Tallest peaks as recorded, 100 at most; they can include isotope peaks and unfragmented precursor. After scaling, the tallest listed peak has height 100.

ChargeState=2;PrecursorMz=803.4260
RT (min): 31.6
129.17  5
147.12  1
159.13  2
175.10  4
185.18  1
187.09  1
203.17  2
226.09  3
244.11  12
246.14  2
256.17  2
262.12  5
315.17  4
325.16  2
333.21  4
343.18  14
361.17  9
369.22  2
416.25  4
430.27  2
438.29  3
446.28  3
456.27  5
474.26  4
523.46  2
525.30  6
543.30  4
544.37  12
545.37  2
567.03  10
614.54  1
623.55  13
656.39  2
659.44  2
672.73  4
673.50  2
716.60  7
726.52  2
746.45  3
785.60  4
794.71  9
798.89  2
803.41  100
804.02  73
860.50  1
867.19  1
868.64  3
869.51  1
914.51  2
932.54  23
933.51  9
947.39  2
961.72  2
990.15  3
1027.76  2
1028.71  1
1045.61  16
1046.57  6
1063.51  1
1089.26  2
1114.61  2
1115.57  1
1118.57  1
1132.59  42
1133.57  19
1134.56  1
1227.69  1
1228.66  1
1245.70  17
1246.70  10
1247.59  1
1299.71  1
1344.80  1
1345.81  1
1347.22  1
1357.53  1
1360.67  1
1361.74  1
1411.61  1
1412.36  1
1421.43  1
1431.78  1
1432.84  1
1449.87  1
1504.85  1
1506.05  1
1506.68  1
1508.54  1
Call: SSSVLSLEGSDKGLAR, probability 99%
Modifications: none; Calculated mass: 1604.8370 Da; Share of listed intensity explained: 52%; Bonds covered: 11 of 15; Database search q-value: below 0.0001; Protein: Pleckstrin homology domain-containing family G member 3 (Plekhg3, Q4VAC9)
Peak identities: 246.14 is y2 +AR, 416.25 is y4 +GL, 544.37 is y5 +K, 659.44 is y6 +D, 746.45 is y7 +S, 932.54 is y9 +EG, 1045.61 is y10 +L, 523.46 is y10^2+, 1132.59 is y11 +S, 567.03 is y11^2+, 1245.70 is y12 +L, 623.55 is y12^2+, 1344.80 is y13 +V, 262.12 is b3 +SSS, 361.17 is b4 +V, 474.26 is b5 +L, 860.50 is b9, 947.39 is b10 +S, 1247.59 is b13 +DKG, 1360.67 is b14 +L, 914.51 is y9-18, 1114.61 is y11-18, 1227.69 is y12-18, 244.11 is b3-18, 343.18 is b4-18, 456.27 is b5-18, 543.30 is b6-18, 656.39 is b7-18, 147.12 is a2, 333.21 is a4, 446.28 is a5, 794.71 is precursor-18^2+, 545.37 is y5 iso1, 933.51 is y9 iso1, 1046.57 is y10 iso1, 1133.57 is y11 iso1, 1246.70 is y12 iso1, 1345.81 is y13 iso1, 1361.74 is b14 iso1

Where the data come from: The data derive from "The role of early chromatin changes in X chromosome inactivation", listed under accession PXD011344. The biological source of the sample is Mus musculus. Conditions of this sample: strain: TX1072 female embryonic stem cell line or derived clone; material: embryonic stem cell nuclear extract; extract: anti-FLAG immunoprecipitation, on-bead digest. enzyme=trypsin. Fragmentation: HCD; instrument: Orbitrap Fusion. Fragment masses are of low resolution, good to about 0.5 m/z.